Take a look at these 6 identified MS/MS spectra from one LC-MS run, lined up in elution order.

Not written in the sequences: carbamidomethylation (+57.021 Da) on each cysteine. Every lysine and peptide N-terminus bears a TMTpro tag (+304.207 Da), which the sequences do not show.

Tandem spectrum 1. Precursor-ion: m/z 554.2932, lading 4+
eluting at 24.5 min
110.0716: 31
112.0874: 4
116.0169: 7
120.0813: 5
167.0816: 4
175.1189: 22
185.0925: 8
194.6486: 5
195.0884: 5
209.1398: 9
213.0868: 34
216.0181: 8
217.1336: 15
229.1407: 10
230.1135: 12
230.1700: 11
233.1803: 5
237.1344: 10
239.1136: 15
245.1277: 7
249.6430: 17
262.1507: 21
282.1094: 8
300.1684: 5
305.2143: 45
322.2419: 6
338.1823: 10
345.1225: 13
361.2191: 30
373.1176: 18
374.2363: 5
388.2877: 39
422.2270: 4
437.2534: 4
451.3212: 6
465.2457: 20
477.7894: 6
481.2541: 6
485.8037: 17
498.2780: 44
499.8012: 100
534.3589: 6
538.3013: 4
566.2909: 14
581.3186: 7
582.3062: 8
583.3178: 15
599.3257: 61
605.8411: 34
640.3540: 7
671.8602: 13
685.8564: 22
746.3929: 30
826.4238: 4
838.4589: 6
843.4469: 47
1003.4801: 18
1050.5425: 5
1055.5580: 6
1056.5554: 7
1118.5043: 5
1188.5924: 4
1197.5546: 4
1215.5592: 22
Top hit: CTKPDCPFTHVSR at M+1
How sure: confident
Theoretical neutral mass: 2212.1378 Da
Source protein: Zinc finger CCCH domain-containing protein 14 (ZC3H14, Q6PJT7)
Neutral mass: 2213.144 Da (M+1 peak)
Identified fragments:
110.0716: 31 "imm(H)"
112.0874: 4 "imm(R-NH3)"
116.0169: 7 "unassigned"
120.0813: 5 "imm(F)"
167.0816: 4 "unassigned"
175.1189: 22 "y(1)"
185.0925: 8 "PD-CO internal"
194.6486: 5 "unassigned"
195.0884: 5 "unassigned"
209.1398: 9 "HV-CO internal"
213.0868: 34 "PD internal"
216.0181: 8 "unassigned"
217.1336: 15 "unassigned"
229.1407: 10 "unassigned"
230.1135: 12 "unassigned"
230.1700: 11 "unassigned"
233.1803: 5 "unassigned"
237.1344: 10 "HV internal"
239.1136: 15 "TH internal"
245.1277: 7 "y(2)-NH3"
249.6430: 17 "y(4)++"
262.1507: 21 "y(2)"
282.1094: 8 "unassigned"
300.1684: 5 "y(5)++"
305.2143: 45 "intact tag"
322.2419: 6 "unassigned"
338.1823: 10 "THV internal"
345.1225: 13 "unassigned"
361.2191: 30 "y(3)"
373.1176: 18 "PDC internal"
374.2363: 5 "unassigned"
388.2877: 39 "unassigned"
422.2270: 4 "y(7)++"
437.2534: 4 "a(1)"
451.3212: 6 "unassigned"
465.2457: 20 "b(1)"
477.7894: 6 "unassigned"
481.2541: 6 "y(4)-NH3"
485.8037: 17 "unassigned"
498.2780: 44 "y(4)"
499.8012: 100 "b(3)++"
534.3589: 6 "TK internal"
538.3013: 4 "a(2)"
566.2909: 14 "b(2)"
581.3186: 7 "y(5)-H2O"
582.3062: 8 "PFTHV internal"
583.3178: 15 "unassigned"
599.3257: 61 "y(5)"
605.8411: 34 "b(5)++"
640.3540: 7 "unassigned"
671.8602: 13 "unassigned"
685.8564: 22 "b(6)++"
746.3929: 30 "y(6)"
826.4238: 4 "y(7)-NH3"
838.4589: 6 "unassigned"
843.4469: 47 "y(7)"
1003.4801: 18 "y(8)"
1050.5425: 5 "unassigned"
1055.5580: 6 "unassigned"
1056.5554: 7 "unassigned"
1118.5043: 5 "y(9)"
1188.5924: 4 "unassigned"
1197.5546: 4 "y(10)-H2O"
1215.5592: 22 "y(10)"

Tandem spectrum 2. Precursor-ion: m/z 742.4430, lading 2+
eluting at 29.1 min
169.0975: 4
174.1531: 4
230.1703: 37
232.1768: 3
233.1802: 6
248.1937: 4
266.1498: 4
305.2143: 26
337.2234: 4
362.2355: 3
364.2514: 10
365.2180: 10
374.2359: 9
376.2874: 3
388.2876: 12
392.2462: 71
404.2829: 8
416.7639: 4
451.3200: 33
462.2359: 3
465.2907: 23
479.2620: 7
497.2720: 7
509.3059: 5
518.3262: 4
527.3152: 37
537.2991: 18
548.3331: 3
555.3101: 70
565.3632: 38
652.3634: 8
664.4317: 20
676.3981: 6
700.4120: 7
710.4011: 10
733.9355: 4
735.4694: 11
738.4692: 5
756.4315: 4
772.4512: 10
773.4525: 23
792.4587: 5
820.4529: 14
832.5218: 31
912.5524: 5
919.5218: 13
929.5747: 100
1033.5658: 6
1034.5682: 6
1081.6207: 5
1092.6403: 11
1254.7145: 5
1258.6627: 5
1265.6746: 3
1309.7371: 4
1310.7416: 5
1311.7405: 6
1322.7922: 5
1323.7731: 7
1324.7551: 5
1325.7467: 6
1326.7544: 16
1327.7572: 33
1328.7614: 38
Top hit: SYPPAVNK
How sure: confident
Theoretical neutral mass: 1482.8692 Da
Source protein: Isoform 2 of NADH dehydrogenase [ubiquinone] flavoprotein 3, mitochondrial (NDUFV3, P56181-2)
Neutral mass: 1482.871 Da
Identified fragments:
169.0975: 4 "PA internal"
174.1531: 4 "unassigned"
230.1703: 37 "unassigned"
232.1768: 3 "unassigned"
233.1802: 6 "unassigned"
248.1937: 4 "unassigned"
266.1498: 4 "PPA internal"
305.2143: 26 "intact tag"
337.2234: 4 "unassigned"
362.2355: 3 "unassigned"
364.2514: 10 "a(1)"
365.2180: 10 "PPAV internal"
374.2359: 9 "unassigned"
376.2874: 3 "unassigned"
388.2876: 12 "unassigned"
392.2462: 71 "b(1)"
404.2829: 8 "unassigned"
416.7639: 4 "y(5)++"
451.3200: 33 "y(1)"
462.2359: 3 "unassigned"
465.2907: 23 "y(6)++"
479.2620: 7 "PPAVN internal"
497.2720: 7 "unassigned"
509.3059: 5 "unassigned"
518.3262: 4 "unassigned"
527.3152: 37 "a(2)"
537.2991: 18 "b(2)-H2O"
548.3331: 3 "y(2)-NH3"
555.3101: 70 "b(2)"
565.3632: 38 "y(2)"
652.3634: 8 "b(3)"
664.4317: 20 "y(3)"
676.3981: 6 "unassigned"
700.4120: 7 "unassigned"
710.4011: 10 "unassigned"
733.9355: 4 "parent-NH3++"
735.4694: 11 "y(4)"
738.4692: 5 "unassigned"
756.4315: 4 "unassigned"
772.4512: 10 "unassigned"
773.4525: 23 "unassigned"
792.4587: 5 "a(5)"
820.4529: 14 "b(5)"
832.5218: 31 "y(5)"
912.5524: 5 "y(6)-NH3"
919.5218: 13 "b(6)"
929.5747: 100 "y(6)"
1033.5658: 6 "b(7)"
1034.5682: 6 "b(7) 13C"
1081.6207: 5 "unassigned"
1092.6403: 11 "y(7)"
1254.7145: 5 "unassigned"
1258.6627: 5 "unassigned"
1265.6746: 3 "unassigned"
1309.7371: 4 "unassigned"
1310.7416: 5 "unassigned"
1311.7405: 6 "unassigned"
1322.7922: 5 "unassigned"
1323.7731: 7 "unassigned"
1324.7551: 5 "unassigned"
1325.7467: 6 "unassigned"
1326.7544: 16 "unassigned"
1327.7572: 33 "unassigned"
1328.7614: 38 "unassigned"

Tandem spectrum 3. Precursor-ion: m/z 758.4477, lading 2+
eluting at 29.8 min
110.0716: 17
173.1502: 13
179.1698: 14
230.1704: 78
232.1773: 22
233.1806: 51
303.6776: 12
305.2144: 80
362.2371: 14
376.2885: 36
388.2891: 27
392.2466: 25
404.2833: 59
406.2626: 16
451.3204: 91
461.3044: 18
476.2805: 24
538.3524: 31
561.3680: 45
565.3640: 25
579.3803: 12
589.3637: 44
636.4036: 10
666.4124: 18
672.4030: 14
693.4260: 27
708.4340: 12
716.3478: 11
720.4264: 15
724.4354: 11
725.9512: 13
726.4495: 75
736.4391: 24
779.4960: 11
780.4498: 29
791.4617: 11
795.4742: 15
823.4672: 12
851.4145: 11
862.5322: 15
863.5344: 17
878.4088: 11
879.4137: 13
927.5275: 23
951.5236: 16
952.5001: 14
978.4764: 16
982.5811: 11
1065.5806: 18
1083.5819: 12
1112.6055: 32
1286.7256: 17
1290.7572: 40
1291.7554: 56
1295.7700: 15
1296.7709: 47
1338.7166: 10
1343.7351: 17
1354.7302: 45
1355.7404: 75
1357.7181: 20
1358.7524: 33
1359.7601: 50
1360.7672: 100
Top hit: GNIM(ox)LSQK at M+1
How sure: fairly confident
Theoretical neutral mass: 1513.8783 Da
Neutral mass: 1514.881 Da (M+1 peak)
Identified fragments:
110.0716: 17 "unassigned"
173.1502: 13 "unassigned"
179.1698: 14 "unassigned"
230.1704: 78 "unassigned"
232.1773: 22 "unassigned"
233.1806: 51 "unassigned"
303.6776: 12 "unassigned"
305.2144: 80 "intact tag"
362.2371: 14 "b(1)"
376.2885: 36 "unassigned"
388.2891: 27 "unassigned"
392.2466: 25 "unassigned"
404.2833: 59 "unassigned"
406.2626: 16 "unassigned"
451.3204: 91 "y(1)"
461.3044: 18 "unassigned"
476.2805: 24 "b(2)"
538.3524: 31 "unassigned"
561.3680: 45 "a(3)"
565.3640: 25 "unassigned"
579.3803: 12 "y(2)"
589.3637: 44 "b(3)"
636.4036: 10 "unassigned"
666.4124: 18 "y(3)"
672.4030: 14 "b(4)-CH4SO"
693.4260: 27 "unassigned"
708.4340: 12 "unassigned"
716.3478: 11 "unassigned"
720.4264: 15 "unassigned"
724.4354: 11 "unassigned"
725.9512: 13 "parent-CH4SO++"
726.4495: 75 "parent-CH4SO++ 13C"
736.4391: 24 "unassigned"
779.4960: 11 "y(4)"
780.4498: 29 "unassigned"
791.4617: 11 "unassigned"
795.4742: 15 "unassigned"
823.4672: 12 "unassigned"
851.4145: 11 "unassigned"
862.5322: 15 "y(5)-CH4SO"
863.5344: 17 "y(5)-CH4SO 13C"
878.4088: 11 "unassigned"
879.4137: 13 "unassigned"
927.5275: 23 "unassigned"
951.5236: 16 "unassigned"
952.5001: 14 "unassigned"
978.4764: 16 "unassigned"
982.5811: 11 "unassigned"
1065.5806: 18 "unassigned"
1083.5819: 12 "unassigned"
1112.6055: 32 "unassigned"
1286.7256: 17 "unassigned"
1290.7572: 40 "unassigned"
1291.7554: 56 "unassigned"
1295.7700: 15 "unassigned"
1296.7709: 47 "unassigned"
1338.7166: 10 "unassigned"
1343.7351: 17 "unassigned"
1354.7302: 45 "unassigned"
1355.7404: 75 "unassigned"
1357.7181: 20 "unassigned"
1358.7524: 33 "unassigned"
1359.7601: 50 "unassigned"
1360.7672: 100 "unassigned"

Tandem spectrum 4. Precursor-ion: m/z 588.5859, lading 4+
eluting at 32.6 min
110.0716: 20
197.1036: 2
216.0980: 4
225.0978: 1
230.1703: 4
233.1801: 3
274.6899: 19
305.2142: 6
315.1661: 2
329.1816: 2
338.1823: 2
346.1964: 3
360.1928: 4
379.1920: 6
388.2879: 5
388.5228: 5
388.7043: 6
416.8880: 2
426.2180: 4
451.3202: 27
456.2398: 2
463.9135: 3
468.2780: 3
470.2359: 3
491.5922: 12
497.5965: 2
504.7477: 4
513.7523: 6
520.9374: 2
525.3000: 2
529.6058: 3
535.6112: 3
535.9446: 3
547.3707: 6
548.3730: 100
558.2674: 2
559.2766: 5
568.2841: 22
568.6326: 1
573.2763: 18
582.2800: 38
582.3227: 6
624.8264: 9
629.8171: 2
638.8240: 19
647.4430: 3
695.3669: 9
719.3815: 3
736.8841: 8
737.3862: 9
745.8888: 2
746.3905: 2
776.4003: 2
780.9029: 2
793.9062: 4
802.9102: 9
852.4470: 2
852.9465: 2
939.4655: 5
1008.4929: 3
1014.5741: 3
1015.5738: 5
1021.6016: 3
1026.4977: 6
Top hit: YGGHGYSHILTNVVPK at M+1
How sure: confident
Theoretical neutral mass: 2349.3090 Da
Source protein: N-acetyltaurine hydrolase (PTER, Q96BW5)
Neutral mass: 2350.314 Da (M+1 peak)
Identified fragments:
110.0716: 20 "imm(H)"
197.1036: 2 "SH-CO internal"
216.0980: 4 "TN internal"
225.0978: 1 "SH internal"
230.1703: 4 "unassigned"
233.1801: 3 "unassigned"
274.6899: 19 "y(2)++"
305.2142: 6 "intact tag"
315.1661: 2 "TNV internal"
329.1816: 2 "LTN internal"
338.1823: 2 "SHI internal"
346.1964: 3 "unassigned"
360.1928: 4 "b(4)++"
379.1920: 6 "unassigned"
388.2879: 5 "unassigned"
388.5228: 5 "b(8)+++"
388.7043: 6 "b(5)++"
416.8880: 2 "unassigned"
426.2180: 4 "b(9)+++"
451.3202: 27 "y(1)"
456.2398: 2 "unassigned"
463.9135: 3 "b(10)+++"
468.2780: 3 "b(1)"
470.2359: 3 "b(6)++"
491.5922: 12 "unassigned"
497.5965: 2 "b(11)+++"
504.7477: 4 "b(7)-H2O++"
513.7523: 6 "b(7)++"
520.9374: 2 "unassigned"
525.3000: 2 "b(2)"
529.6058: 3 "unassigned"
535.6112: 3 "b(12)+++"
535.9446: 3 "b(12)+++ 13C"
547.3707: 6 "unassigned"
548.3730: 100 "y(2)"
558.2674: 2 "unassigned"
559.2766: 5 "unassigned"
568.2841: 22 "unassigned"
568.6326: 1 "b(13)+++"
573.2763: 18 "b(8)-H2O++"
582.2800: 38 "b(8)++"
582.3227: 6 "b(3)"
624.8264: 9 "unassigned"
629.8171: 2 "b(9)-H2O++"
638.8240: 19 "b(9)++"
647.4430: 3 "y(3)"
695.3669: 9 "b(10)++"
719.3815: 3 "b(4)"
736.8841: 8 "b(11)-H2O++"
737.3862: 9 "b(11)-H2O++ 13C"
745.8888: 2 "b(11)++"
746.3905: 2 "b(11)++ 13C"
776.4003: 2 "b(5)"
780.9029: 2 "unassigned"
793.9062: 4 "b(12)-H2O++"
802.9102: 9 "b(12)++"
852.4470: 2 "b(13)++"
852.9465: 2 "b(13)++ 13C"
939.4655: 5 "b(6)"
1008.4929: 3 "b(7)-H2O"
1014.5741: 3 "unassigned"
1015.5738: 5 "unassigned"
1021.6016: 3 "unassigned"
1026.4977: 6 "b(7)"

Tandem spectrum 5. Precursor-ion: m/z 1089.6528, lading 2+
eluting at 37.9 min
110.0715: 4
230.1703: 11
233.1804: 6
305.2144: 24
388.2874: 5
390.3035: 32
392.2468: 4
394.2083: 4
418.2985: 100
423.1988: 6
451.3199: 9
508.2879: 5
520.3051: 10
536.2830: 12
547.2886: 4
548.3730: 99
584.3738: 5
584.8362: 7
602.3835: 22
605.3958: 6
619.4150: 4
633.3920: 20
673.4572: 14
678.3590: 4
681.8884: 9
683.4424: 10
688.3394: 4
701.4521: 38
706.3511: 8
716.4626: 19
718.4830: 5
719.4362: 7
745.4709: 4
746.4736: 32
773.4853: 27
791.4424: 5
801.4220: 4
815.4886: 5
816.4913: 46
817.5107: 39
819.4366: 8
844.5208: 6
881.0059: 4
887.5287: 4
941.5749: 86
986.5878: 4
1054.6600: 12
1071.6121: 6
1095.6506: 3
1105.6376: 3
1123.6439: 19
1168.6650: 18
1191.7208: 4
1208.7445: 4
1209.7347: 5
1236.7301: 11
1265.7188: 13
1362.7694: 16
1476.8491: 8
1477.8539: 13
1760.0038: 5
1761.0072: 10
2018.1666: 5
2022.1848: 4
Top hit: LPSVPSTHLPAGPAPK at M+1
How sure: confident
Theoretical neutral mass: 2176.2865 Da
Source protein: Charged multivesicular body protein 4a (CHMP4A, Q9BY43)
Neutral mass: 2177.291 Da (M+1 peak)
Identified fragments:
110.0715: 4 "imm(H)"
230.1703: 11 "unassigned"
233.1804: 6 "unassigned"
305.2144: 24 "intact tag"
388.2874: 5 "unassigned"
390.3035: 32 "a(1)"
392.2468: 4 "unassigned"
394.2083: 4 "PAGPA internal"
418.2985: 100 "b(1)"
423.1988: 6 "PSTH internal"
451.3199: 9 "y(1)"
508.2879: 5 "unassigned"
520.3051: 10 "unassigned"
536.2830: 12 "PSTHL internal"
547.2886: 4 "unassigned"
548.3730: 99 "y(2)"
584.3738: 5 "b(3)-H2O"
584.8362: 7 "unassigned"
602.3835: 22 "b(3)"
605.3958: 6 "unassigned"
619.4150: 4 "y(3)"
633.3920: 20 "unassigned"
673.4572: 14 "a(4)"
678.3590: 4 "unassigned"
681.8884: 9 "y(11)-NH3++"
683.4424: 10 "b(4)-H2O"
688.3394: 4 "unassigned"
701.4521: 38 "b(4)"
706.3511: 8 "unassigned"
716.4626: 19 "y(4)"
718.4830: 5 "unassigned"
719.4362: 7 "unassigned"
745.4709: 4 "unassigned"
746.4736: 32 "unassigned"
773.4853: 27 "y(5)"
791.4424: 5 "unassigned"
801.4220: 4 "unassigned"
815.4886: 5 "unassigned"
816.4913: 46 "unassigned"
817.5107: 39 "unassigned"
819.4366: 8 "unassigned"
844.5208: 6 "y(6)"
881.0059: 4 "unassigned"
887.5287: 4 "unassigned"
941.5749: 86 "y(7)"
986.5878: 4 "b(7)"
1054.6600: 12 "y(8)"
1071.6121: 6 "unassigned"
1095.6506: 3 "a(8)"
1105.6376: 3 "b(8)-H2O"
1123.6439: 19 "b(8)"
1168.6650: 18 "unassigned"
1191.7208: 4 "y(9)"
1208.7445: 4 "unassigned"
1209.7347: 5 "unassigned"
1236.7301: 11 "b(9)"
1265.7188: 13 "unassigned"
1362.7694: 16 "y(11)-NH3"
1476.8491: 8 "y(12)"
1477.8539: 13 "y(12) 13C"
1760.0038: 5 "y(15)"
1761.0072: 10 "y(15) 13C"
2018.1666: 5 "unassigned"
2022.1848: 4 "unassigned"

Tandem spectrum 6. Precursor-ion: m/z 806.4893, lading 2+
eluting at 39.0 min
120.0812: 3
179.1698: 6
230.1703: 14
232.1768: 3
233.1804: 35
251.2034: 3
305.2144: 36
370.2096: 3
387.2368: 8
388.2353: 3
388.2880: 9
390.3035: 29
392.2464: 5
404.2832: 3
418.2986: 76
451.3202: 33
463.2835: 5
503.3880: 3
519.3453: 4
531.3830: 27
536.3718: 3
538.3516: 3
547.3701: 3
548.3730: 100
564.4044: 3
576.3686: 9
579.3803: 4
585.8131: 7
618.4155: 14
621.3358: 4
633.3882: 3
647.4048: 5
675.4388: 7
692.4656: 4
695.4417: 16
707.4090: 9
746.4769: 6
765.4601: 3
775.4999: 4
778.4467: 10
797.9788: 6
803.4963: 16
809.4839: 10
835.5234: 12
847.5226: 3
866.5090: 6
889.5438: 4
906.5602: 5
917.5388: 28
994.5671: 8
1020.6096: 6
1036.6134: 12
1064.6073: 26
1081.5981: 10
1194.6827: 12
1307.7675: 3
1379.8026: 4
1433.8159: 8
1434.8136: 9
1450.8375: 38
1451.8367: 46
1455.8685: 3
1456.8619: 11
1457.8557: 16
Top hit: IISGQNFPK
How sure: confident
Theoretical neutral mass: 1610.9641 Da
Neutral mass: 1610.964 Da
Identified fragments:
120.0812: 3 "imm(F)"
179.1698: 6 "unassigned"
230.1703: 14 "unassigned"
232.1768: 3 "unassigned"
233.1804: 35 "unassigned"
251.2034: 3 "unassigned"
305.2144: 36 "intact tag"
370.2096: 3 "unassigned"
387.2368: 8 "unassigned"
388.2353: 3 "unassigned"
388.2880: 9 "unassigned"
390.3035: 29 "a(1)"
392.2464: 5 "unassigned"
404.2832: 3 "unassigned"
418.2986: 76 "b(1)"
451.3202: 33 "y(1)"
463.2835: 5 "unassigned"
503.3880: 3 "a(2)"
519.3453: 4 "unassigned"
531.3830: 27 "b(2)"
536.3718: 3 "unassigned"
538.3516: 3 "unassigned"
547.3701: 3 "unassigned"
548.3730: 100 "y(2)"
564.4044: 3 "unassigned"
576.3686: 9 "unassigned"
579.3803: 4 "unassigned"
585.8131: 7 "unassigned"
618.4155: 14 "b(3)"
621.3358: 4 "unassigned"
633.3882: 3 "unassigned"
647.4048: 5 "unassigned"
675.4388: 7 "b(4)"
692.4656: 4 "unassigned"
695.4417: 16 "y(3)"
707.4090: 9 "unassigned"
746.4769: 6 "unassigned"
765.4601: 3 "unassigned"
775.4999: 4 "a(5)"
778.4467: 10 "unassigned"
797.9788: 6 "parent-NH3++"
803.4963: 16 "b(5)"
809.4839: 10 "y(4)"
835.5234: 12 "unassigned"
847.5226: 3 "unassigned"
866.5090: 6 "unassigned"
889.5438: 4 "a(6)"
906.5602: 5 "unassigned"
917.5388: 28 "b(6)"
994.5671: 8 "y(6)"
1020.6096: 6 "unassigned"
1036.6134: 12 "a(7)"
1064.6073: 26 "b(7)"
1081.5981: 10 "y(7)"
1194.6827: 12 "y(8)"
1307.7675: 3 "unassigned"
1379.8026: 4 "unassigned"
1433.8159: 8 "unassigned"
1434.8136: 9 "unassigned"
1450.8375: 38 "unassigned"
1451.8367: 46 "unassigned"
1455.8685: 3 "unassigned"
1456.8619: 11 "unassigned"
1457.8557: 16 "unassigned"

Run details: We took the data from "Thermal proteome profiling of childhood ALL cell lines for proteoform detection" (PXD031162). The origin of the sample is Homo sapiens. Sample conditions: material: cells; health: childhood B cell precursor acute lymphoblastic leukemia; extract: soluble protein after heat treatment; fraction: 56. The proteins had been digested by trypsin. The fragmentation method was HCD, and the measurements were made on Q Exactive HF.